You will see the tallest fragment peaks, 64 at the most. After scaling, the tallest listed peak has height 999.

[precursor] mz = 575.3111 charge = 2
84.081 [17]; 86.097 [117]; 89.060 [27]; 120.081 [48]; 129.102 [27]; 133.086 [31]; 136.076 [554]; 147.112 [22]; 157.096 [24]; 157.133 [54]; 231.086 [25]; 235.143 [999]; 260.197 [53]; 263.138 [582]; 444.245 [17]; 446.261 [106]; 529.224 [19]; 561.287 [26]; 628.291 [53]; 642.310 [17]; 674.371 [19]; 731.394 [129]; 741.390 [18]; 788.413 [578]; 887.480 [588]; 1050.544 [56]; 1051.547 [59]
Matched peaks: 147.112 is y1 | 260.197 is y2 | 446.261 is y4 | 561.287 is y5 | 674.371 is y6 | 731.394 is y7 | 788.413 is y8 | 887.480 is y9 | 444.245 is y9++ | 1050.544 is y10 | 263.138 is b2 | 129.102 is y1-H2O | 235.143 is a2 | 157.096 is internal-VG | 84.081 is K-NH3 immonium | 86.097 is L/I immonium | 136.076 is Y immonium | 1051.547 is y10 isotope
Best candidate: VYVGGLDGEIK
P(correct): 0.99
Formula: C52H84N12O17; Calculated mass: 1148.6077 Da; Mass error: -0.1 ppm; Intensity explained: 93%; Cleavages seen: 9 of 10; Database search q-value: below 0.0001; Protein match: RRM domain-containing protein (NEZAVI_LOCUS15065, A0A9P0HT35)

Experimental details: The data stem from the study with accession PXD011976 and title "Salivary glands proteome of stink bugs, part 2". The sample derives from Nezara viridula. Recorded for this sample: material: salivary glands; sex and stage: mature female; extract: soluble protein extract, trypsin digest. Enzyme: trypsin. Instrument of acquisition: Q Exactive Plus.